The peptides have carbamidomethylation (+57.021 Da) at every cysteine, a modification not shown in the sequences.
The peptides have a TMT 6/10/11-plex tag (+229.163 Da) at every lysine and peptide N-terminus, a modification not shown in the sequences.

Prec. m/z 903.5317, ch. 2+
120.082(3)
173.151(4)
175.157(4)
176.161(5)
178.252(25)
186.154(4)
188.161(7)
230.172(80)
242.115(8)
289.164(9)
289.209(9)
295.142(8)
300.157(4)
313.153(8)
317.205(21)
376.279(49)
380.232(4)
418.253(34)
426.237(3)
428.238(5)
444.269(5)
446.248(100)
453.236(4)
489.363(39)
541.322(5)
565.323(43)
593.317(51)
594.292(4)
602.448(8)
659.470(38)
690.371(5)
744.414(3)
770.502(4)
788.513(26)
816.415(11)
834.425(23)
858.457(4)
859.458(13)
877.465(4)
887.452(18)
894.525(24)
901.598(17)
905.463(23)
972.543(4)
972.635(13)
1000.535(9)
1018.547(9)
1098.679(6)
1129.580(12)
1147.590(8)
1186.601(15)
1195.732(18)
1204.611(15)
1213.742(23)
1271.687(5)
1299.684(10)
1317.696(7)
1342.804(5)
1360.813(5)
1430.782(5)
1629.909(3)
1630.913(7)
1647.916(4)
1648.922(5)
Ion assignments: no assignments
Rank 1: unknown
Measured neutral mass: 1805.049 Da

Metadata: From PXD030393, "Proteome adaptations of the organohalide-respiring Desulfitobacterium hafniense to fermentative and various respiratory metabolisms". Organism: Desulfitobacterium hafniense DCB-2. Conditions of this sample: strain: DCB-2; material: cells; extract: OFF-Gel peptide fraction; fraction: 02. Digested with trypsin. The fragmentation method was HCD, and the measurements were made on Orbitrap Fusion Lumos.